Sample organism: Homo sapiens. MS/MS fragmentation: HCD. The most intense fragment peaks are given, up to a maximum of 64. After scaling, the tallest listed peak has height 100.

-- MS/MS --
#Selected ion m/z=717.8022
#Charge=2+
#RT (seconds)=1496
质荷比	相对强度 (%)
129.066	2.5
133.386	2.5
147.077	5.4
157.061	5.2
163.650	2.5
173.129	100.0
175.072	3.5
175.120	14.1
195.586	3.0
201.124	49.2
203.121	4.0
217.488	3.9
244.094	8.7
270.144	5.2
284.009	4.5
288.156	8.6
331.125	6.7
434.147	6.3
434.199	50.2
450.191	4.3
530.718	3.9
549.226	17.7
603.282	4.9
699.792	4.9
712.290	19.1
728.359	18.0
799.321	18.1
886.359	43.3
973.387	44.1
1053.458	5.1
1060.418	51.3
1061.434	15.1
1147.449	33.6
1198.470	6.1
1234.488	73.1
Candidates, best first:
1. SLSSSSSSYDGSDR (0.99)
Monoisotopic mass: 1433.5906 Da | Mass error: -0.6 ppm | Explained intensity: 84% | Bond coverage: 10 of 13 | Taxon: Homo sapiens | Residues the ladder does not order: S1-L2, G11-D13
Fragment assignments: 147.08 internal SS-CO, 157.06 internal SS-H2O, 173.13 a2, 175.07 internal SS, 175.12 y1, 201.12 b2, 270.14 b3-H2O, 288.16 b3, 434.20 y4, 530.72 y10 2+, 549.23 y5, 712.29 y6, 799.32 y7, 886.36 y8, 973.39 y9, 1060.42 y10, 1147.45 y11, 1234.49 y12